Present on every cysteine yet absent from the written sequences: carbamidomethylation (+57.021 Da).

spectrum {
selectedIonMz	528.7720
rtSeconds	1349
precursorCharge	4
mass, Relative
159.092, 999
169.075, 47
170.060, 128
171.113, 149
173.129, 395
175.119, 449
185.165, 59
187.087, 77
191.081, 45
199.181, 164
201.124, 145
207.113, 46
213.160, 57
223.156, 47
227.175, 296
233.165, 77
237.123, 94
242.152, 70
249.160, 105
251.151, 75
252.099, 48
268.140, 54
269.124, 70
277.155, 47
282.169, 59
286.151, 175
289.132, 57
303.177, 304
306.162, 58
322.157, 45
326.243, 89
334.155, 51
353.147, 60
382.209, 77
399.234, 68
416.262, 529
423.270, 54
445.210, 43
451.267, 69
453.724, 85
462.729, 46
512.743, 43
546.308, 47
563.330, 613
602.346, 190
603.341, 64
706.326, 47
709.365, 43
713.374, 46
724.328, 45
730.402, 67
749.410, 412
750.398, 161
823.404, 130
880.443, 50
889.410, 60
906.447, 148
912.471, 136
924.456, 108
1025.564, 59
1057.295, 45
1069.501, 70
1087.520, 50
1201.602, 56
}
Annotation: 175.119 -> y1; 303.177 -> y2; 416.262 -> y3; 563.330 -> y4; 282.169 -> y4++; 749.410 -> y5; 912.471 -> y6; 1025.564 -> y7; 201.124 -> b2; 451.267 -> b4; 709.365 -> b7; 823.404 -> b8; 924.456 -> b9; 462.729 -> b9++; 1087.520 -> b10; 286.151 -> y2-NH3; 399.234 -> y3-NH3; 546.308 -> y4-NH3; 906.447 -> b9-H2O; 453.724 -> b9-H2O++; 1069.501 -> b10-H2O; 173.129 -> a2; 423.270 -> a4; 199.181 -> int LL-CO; 223.156 -> int LH-CO; 227.175 -> int LL; 242.152 -> int LQ; 249.160 -> int YL-CO; 251.151 -> int LH; 277.155 -> int YL; 306.162 -> int WF-CO; 334.155 -> int WF; 159.092 -> immonium W
Proposed peptides: {"SLLHSNGNTYLYWFLQR": 0.99}
Mods: none
Formula: C99H142N26O26
Theoretical neutral mass: 2111.0589 Da
Share of listed intensity explained: 74%
Cleavages seen: 12 of 16
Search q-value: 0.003
Measured neutral mass: 2111.059 Da
Residues whose order the peaks leave open: S1-L2, L3-H4, S5-G7

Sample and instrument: Digestion: trypsin. How were the spectra acquired? On Q Exactive, using HCD.